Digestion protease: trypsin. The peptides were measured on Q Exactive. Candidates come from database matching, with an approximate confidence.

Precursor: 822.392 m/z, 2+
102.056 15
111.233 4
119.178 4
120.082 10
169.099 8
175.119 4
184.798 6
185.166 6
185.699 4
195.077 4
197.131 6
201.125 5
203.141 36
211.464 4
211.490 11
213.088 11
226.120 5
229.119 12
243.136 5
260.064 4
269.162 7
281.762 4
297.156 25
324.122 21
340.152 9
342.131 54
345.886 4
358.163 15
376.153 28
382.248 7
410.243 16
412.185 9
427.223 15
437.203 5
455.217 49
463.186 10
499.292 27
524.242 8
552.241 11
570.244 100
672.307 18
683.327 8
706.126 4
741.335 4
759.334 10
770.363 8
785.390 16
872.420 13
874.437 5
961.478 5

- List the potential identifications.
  {"[Gln->pyro-Glu]-QTELDLSPYDPAGALA": 0.99}

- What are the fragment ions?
  - 102.056: Imm-E
- 169.099: PA internal
- 195.077: b(2)-18
- 201.125: LS internal
- 203.141: y(2)
- 213.088: b(2)
- 226.120: PAG internal
- 229.119: LD internal
- 243.136: EL internal
- 297.156: PAGA internal
- 324.122: b(3)-18
- 340.152: ELD-18 internal
- 342.131: b(3)
- 358.163: ELD internal
- 376.153: PYD internal
- 410.243: PAGAL internal
- 427.223: a(4)
- 437.203: b(4)-18
- 455.217: b(4)
- 463.186: SPYD internal
- 499.292: y(6)
- 570.244: b(5)
- 683.327: b(6)
- 770.363: b(7)
- 874.437: y(9)
- 961.478: y(10)

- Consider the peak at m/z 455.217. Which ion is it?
  That peak, m/z 455.217, is b(4): the first 4 residues (QTEL), charge 1+.

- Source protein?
  Uncharacterized oxidoreductase YurR (yurR, O32159), residues 357 to 372.

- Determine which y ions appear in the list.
  y2, y6, y9 and y10.